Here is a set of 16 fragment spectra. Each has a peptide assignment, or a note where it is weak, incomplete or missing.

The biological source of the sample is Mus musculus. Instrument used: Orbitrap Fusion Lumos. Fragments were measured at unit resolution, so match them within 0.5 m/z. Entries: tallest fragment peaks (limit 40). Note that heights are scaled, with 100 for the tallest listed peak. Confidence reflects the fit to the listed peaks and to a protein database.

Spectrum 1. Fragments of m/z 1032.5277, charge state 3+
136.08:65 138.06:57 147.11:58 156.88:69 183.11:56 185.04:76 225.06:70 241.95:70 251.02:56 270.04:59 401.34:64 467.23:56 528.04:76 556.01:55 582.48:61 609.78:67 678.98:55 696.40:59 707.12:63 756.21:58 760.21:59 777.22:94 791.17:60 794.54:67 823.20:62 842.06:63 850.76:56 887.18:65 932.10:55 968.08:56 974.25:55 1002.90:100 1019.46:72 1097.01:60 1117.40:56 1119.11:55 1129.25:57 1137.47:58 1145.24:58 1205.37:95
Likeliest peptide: no peptide assigned

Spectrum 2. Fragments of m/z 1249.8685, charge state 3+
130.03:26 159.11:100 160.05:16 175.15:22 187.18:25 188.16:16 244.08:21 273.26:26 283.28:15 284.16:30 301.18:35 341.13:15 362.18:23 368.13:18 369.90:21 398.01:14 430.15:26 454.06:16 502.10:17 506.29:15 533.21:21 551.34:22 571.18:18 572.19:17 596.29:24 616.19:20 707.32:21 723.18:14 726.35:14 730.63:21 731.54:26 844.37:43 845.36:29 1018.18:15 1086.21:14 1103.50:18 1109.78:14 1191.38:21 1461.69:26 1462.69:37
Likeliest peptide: none found

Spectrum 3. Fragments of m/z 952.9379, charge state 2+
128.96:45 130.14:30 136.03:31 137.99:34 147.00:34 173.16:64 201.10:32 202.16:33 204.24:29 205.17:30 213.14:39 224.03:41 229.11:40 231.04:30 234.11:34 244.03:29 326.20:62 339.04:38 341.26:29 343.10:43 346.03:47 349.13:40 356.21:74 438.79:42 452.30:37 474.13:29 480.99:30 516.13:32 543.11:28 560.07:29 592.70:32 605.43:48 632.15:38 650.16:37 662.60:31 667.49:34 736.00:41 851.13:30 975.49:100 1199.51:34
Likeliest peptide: no peptide assigned

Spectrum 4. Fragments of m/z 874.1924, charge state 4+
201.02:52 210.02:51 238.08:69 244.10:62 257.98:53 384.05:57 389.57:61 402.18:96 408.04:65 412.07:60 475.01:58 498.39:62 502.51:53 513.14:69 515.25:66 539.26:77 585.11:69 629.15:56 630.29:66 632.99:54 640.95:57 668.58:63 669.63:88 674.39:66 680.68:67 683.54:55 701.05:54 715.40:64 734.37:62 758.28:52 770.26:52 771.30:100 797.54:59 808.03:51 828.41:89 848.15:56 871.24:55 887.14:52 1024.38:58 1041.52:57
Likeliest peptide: not identified

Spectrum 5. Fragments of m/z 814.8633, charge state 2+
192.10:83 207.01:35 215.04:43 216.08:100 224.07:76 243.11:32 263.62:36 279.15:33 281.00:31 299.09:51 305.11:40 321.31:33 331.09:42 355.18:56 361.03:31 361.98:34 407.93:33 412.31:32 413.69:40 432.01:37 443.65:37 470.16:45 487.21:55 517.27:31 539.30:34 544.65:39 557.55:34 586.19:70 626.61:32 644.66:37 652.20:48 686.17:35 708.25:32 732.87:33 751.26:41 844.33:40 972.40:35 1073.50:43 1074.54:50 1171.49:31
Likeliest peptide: not identified

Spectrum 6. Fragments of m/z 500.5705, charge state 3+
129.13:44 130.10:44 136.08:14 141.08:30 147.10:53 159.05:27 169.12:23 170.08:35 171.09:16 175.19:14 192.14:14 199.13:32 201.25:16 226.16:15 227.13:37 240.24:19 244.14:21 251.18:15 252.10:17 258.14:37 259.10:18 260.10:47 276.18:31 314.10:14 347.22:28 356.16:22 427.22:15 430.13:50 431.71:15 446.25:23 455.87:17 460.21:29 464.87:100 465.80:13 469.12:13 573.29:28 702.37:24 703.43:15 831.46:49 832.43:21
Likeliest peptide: not identified

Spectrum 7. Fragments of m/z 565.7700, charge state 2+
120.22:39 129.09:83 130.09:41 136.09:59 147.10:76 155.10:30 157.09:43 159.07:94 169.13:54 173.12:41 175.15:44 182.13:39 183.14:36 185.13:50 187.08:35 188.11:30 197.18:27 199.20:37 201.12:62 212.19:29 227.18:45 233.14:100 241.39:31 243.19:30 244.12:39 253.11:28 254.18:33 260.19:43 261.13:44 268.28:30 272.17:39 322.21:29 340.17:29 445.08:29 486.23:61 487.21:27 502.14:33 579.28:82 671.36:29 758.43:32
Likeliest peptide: unidentified

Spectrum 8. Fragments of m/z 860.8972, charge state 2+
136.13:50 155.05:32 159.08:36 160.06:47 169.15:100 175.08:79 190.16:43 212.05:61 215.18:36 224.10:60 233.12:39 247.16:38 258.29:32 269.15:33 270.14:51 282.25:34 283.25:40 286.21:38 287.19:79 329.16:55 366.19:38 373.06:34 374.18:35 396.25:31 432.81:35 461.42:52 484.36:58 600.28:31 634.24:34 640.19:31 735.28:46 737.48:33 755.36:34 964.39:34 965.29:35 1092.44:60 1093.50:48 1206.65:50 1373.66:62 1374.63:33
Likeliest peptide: unknown

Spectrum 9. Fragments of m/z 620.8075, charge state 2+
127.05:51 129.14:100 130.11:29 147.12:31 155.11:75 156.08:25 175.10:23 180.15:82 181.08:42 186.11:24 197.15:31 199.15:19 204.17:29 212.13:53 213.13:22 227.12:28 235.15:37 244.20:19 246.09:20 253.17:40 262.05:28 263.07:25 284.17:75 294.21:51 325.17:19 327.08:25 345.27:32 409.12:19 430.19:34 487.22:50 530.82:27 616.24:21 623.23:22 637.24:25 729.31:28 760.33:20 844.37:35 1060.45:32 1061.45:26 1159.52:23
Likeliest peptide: unknown

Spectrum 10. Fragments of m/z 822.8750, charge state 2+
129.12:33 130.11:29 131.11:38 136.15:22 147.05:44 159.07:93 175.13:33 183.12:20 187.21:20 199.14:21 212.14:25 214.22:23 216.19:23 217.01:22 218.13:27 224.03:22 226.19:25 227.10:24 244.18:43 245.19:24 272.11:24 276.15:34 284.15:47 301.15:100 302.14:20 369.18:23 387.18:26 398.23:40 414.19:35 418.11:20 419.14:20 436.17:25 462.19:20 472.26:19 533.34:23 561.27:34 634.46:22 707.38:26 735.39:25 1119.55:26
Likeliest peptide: unidentified

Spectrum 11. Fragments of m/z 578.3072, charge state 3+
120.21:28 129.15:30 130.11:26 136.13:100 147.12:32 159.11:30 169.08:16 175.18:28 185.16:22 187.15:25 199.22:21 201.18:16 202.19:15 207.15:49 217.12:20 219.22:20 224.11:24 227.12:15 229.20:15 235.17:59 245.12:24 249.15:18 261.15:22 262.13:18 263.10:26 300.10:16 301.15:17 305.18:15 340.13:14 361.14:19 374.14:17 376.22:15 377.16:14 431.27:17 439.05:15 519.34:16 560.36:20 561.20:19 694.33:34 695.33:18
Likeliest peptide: unassigned

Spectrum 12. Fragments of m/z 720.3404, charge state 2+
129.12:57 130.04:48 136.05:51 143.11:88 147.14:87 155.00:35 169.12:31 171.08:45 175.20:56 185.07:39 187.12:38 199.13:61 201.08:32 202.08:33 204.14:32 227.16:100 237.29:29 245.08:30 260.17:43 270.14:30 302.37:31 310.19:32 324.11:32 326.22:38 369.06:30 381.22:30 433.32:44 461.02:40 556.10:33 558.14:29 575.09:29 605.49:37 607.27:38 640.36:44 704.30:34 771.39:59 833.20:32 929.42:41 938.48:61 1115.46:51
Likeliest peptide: unidentified

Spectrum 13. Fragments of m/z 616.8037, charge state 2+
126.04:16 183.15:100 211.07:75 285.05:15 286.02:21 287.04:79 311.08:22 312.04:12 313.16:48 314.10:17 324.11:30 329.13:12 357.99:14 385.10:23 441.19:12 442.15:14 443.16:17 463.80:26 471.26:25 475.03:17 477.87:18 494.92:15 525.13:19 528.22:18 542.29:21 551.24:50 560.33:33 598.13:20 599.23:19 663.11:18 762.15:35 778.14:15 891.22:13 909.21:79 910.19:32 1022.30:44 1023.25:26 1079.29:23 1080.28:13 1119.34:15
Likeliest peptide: IPLAGNPVS[+79.9663]PTS
How sure: toss-up, 45%
Alternative assignments: IPLAGNPVSPT[+79.9663]S (long shot, 35%); IPLAGNPVSPTS[+79.9663] (long shot, 10%)
Fragment matches, taking the likeliest candidate:
a_2 183.15
b_2 211.07
y_3-H2O 286.02
b_3 324.11
y_4 471.26
b_7 663.11
b_8 762.15
y_9-H2O 891.22
y_9 909.21
y_9 13C 910.19
y_10 1022.30
y_10 13C 1023.25
y_11 1119.34

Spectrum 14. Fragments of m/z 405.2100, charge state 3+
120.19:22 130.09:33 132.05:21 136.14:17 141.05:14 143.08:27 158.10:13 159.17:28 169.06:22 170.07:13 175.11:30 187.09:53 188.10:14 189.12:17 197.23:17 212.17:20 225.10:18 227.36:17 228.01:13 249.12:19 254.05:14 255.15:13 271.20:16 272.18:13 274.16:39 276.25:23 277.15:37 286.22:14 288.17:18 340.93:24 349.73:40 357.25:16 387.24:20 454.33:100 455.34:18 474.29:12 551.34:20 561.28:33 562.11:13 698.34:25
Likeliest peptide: no peptide assigned

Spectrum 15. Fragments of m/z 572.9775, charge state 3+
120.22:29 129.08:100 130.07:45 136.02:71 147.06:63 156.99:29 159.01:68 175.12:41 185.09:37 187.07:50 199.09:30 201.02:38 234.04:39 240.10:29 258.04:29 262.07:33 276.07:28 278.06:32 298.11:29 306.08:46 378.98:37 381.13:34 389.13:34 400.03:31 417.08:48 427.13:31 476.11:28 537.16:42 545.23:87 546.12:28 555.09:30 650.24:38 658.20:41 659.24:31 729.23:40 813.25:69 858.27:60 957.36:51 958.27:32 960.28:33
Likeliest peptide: LSAKGGPRPSNKPS[+79.9663]LK
How sure: toss-up, 55%
Alternative assignments: LSAKGGPRPS[+79.9663]NKPSLK (long shot, 30%); LS[+79.9663]AKGGPRPSNKPSLK (long shot, 5%)
Fragment matches, taking the likeliest candidate:
y_1-H2O 129.08
y_1 147.06
b_2 or b_4++ 201.02
b_6++ 258.04
y_3 427.13
y_8++ or b_10++ 476.11
b_14++ 729.23

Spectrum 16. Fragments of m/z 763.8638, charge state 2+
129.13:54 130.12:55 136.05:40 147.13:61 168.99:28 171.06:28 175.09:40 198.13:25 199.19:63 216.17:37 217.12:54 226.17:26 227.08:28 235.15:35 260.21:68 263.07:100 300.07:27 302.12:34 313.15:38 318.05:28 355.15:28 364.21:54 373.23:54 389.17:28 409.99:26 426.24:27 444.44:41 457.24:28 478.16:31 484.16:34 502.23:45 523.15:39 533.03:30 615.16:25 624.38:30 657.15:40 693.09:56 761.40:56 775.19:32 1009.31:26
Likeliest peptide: unassigned